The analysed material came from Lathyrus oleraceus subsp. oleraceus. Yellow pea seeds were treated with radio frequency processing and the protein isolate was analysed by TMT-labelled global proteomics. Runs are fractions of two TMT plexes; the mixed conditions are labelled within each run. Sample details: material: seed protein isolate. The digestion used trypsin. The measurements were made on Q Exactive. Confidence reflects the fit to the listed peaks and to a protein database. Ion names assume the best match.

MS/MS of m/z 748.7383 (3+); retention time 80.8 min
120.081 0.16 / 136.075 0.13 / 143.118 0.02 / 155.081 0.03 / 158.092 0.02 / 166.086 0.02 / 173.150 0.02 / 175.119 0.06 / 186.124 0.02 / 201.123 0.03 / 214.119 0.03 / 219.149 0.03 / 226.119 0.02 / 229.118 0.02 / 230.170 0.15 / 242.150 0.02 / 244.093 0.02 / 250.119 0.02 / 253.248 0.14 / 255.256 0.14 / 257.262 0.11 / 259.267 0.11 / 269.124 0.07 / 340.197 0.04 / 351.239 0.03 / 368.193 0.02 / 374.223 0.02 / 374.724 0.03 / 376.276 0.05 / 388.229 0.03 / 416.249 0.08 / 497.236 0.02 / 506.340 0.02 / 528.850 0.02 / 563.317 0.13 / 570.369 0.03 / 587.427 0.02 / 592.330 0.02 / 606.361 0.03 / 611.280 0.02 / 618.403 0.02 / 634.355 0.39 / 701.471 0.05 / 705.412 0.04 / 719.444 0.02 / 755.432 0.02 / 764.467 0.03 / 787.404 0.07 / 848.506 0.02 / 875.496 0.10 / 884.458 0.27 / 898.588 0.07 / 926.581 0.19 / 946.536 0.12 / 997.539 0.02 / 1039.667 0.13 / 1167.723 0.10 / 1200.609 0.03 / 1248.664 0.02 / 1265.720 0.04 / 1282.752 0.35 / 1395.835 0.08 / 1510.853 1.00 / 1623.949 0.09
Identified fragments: y1 175.119, y3 388.229, y7 787.404, y8 884.458, y9 997.539, b1 416.249, b2 563.317, b3 634.355, b5 875.496, b6 946.536, y1-NH3 158.092, a3 606.361, int PGN 269.124, int PGNV 368.193, int PGNVE 497.236, int PGNVEN 611.280, imm(F) 120.081, cleaved tag 230.170
Peptide candidates:
* (tmt)-WFALQAVSDIPGNVENVR, probability 99%
Molecular formula: C99[13C]4H159N26[15N]O29; Monoisotopic mass: 2243.1902 Da; Mass error: +1.3 ppm; Backbone bonds with an ion: 10 of 17; Protein's organism: Pisum sativum; Residues whose order the peaks leave open: L4-Q5, V7-D9, G12-E15, N16-V17